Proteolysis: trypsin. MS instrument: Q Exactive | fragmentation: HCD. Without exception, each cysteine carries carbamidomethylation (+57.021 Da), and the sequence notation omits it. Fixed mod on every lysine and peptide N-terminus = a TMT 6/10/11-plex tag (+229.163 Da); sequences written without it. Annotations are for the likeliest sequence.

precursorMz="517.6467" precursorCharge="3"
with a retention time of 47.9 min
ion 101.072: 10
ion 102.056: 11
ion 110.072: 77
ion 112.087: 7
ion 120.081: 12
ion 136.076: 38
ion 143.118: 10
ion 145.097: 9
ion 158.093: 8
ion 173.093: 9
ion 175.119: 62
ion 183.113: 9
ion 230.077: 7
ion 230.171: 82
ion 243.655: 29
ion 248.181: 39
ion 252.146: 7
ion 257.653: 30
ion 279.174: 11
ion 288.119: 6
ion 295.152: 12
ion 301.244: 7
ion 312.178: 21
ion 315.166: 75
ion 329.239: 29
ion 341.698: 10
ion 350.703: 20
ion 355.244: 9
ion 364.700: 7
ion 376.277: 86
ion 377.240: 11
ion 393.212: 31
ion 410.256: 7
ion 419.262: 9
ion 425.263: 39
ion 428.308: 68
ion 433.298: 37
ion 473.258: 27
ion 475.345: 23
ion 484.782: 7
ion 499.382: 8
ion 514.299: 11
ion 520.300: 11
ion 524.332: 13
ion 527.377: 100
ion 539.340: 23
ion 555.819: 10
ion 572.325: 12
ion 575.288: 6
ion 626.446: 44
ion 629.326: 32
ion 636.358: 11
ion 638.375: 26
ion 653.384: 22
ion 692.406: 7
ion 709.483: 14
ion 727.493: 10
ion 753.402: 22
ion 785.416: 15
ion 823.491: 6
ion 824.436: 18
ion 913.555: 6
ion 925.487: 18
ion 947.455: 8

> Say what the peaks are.
| m/z | ion |
|---|---|
| 175.119 | y1 |
| 312.178 | y2 |
| 425.263 | y3 |
| 524.332 | y4 |
| 638.375 | y5 |
| 753.402 | y6 |
| 824.436 | y7 |
| 925.487 | y8 |
| 329.239 | b1 |
| 428.308 | b2 |
| 527.377 | b3 |
| 626.446 | b4 |
| 727.493 | b5 |
| 913.555 | b7 |
| 158.093 | y1-NH3 |
| 295.152 | y2-NH3 |
| 709.483 | b5-H2O |
| 301.244 | a1 |
| 499.382 | a3 |
| 145.097 | int TA-CO |
| 173.093 | int TA |
| 230.077 | int DN |
| 288.119 | int TAD |
| 110.072 | H immonium |
| 112.087 | R-NH3 immonium |
| 230.171 | whole tag |

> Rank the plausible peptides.
VVVVTADNVIHR
Reliability: almost certain, 99%

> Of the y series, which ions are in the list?
y1, y2, y3, y4, y5, y6, y7 and y8.